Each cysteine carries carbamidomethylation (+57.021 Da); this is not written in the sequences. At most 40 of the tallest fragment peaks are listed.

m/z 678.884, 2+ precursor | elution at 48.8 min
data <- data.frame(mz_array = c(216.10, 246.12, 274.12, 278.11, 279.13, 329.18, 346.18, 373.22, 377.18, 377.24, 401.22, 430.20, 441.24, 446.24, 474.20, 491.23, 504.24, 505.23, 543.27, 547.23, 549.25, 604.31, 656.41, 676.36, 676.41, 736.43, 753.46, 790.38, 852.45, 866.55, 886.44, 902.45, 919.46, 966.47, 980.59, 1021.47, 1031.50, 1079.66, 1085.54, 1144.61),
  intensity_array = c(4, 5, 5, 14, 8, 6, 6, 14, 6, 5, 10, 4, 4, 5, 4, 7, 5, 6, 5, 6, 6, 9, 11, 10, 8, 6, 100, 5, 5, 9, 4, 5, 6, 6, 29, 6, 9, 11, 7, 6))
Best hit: YNVNLPPAILSR
Match confidence: 0.90
Chemical formula: C62H101N17O17 | Cleavages seen: 5 of 11 | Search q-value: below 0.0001
Ions assigned: 656.41 -> y6 | 753.46 -> y7 | 377.24 -> y7^2 | 866.55 -> y8 | 980.59 -> y9 | 1079.66 -> y10 | 278.11 -> b2 | 377.18 -> b3 | 491.23 -> b4 | 604.31 -> b5 | 736.43 -> y7-NH3 | 474.20 -> b4-NH3 | 441.24 -> internal NVNL

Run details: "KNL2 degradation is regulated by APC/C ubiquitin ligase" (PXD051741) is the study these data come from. Organism: Arabidopsis thaliana. The sample: extract: IgG bead affinity purification, in-gel tryptic digest. The protease here was trypsin. Mass spectrometer used: maXis.